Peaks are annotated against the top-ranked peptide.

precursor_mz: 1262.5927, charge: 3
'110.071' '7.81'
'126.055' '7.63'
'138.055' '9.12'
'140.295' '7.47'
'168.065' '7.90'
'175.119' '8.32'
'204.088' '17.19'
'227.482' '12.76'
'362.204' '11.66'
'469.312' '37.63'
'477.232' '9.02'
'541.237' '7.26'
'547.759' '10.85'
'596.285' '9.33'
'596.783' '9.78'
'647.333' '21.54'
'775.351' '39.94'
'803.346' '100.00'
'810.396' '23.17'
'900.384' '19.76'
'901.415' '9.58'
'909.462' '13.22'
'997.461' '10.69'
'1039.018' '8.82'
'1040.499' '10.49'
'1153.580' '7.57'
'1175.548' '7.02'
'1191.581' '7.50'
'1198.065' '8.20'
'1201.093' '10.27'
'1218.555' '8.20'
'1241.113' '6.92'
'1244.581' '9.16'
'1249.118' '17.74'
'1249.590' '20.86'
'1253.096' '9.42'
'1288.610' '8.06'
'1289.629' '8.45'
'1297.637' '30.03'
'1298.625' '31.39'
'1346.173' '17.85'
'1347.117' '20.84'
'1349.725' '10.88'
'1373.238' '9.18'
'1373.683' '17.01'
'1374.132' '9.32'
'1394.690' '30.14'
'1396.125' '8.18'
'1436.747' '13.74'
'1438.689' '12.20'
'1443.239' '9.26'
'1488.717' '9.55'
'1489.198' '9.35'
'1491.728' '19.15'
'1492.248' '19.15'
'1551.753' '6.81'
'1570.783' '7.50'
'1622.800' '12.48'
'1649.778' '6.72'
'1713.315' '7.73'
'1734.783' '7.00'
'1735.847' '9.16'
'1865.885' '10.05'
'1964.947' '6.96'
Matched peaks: 362.204: y3 +QSK; 477.232: y4 +D; 647.333: y6 +GL; 810.396: y7 +Y; 909.462: y8 +V; 1040.499: y9 +M; 1153.580: y10 +L; 1349.725: y12 +PV; 1436.747: y13 +S; 1551.753: y14 +D; 1622.800: y15 +A; 1039.018: y19²⁺; 1249.118: y23²⁺; 1297.637: y24²⁺ +P; 1346.173: y25²⁺ +P; 1394.690: y26²⁺ +P; 1443.239: y27²⁺ +P; 1491.728: y28²⁺ +P; 803.346: b7; 900.384: b8 +P; 997.461: b9 +P; 547.759: b10²⁺ +P; 1191.581: b11 +P; 596.285: b11²⁺; 1288.610: b12 +P; 1218.555: b23²⁺; 1438.689: b27²⁺; 775.351: a7; 110.071: immonium H; 596.783: b11²⁺ isotope
Candidate peptides:
  YGPQYGHPPPPPPPPEYGPHADSPVLMVYGLDQSK via the M+1 peak (high)
Mods: none | Calculated mass: 3783.8032 Da | Cleavages seen: 18 of 34 | Protein match: Heteroous nuclear ribonucleoprotein L (HNRNPL, A0AAA9T365) | Taxon: Bos taurus | Neutral mass: 3784.756 Da (M+1 peak) | Stretches of unproven order: Y1-H7, P13-E16, Y17-H20, P24-V25, G30-L31, Q33-K35

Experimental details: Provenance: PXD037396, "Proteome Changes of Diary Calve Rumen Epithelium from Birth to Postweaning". Taxon: Bos taurus. Conditions of this sample: strain: Holstein; material: rumen epithelium. Enzyme used for proteolysis: trypsin. Instrument: Q Exactive HF (fragmentation by HCD).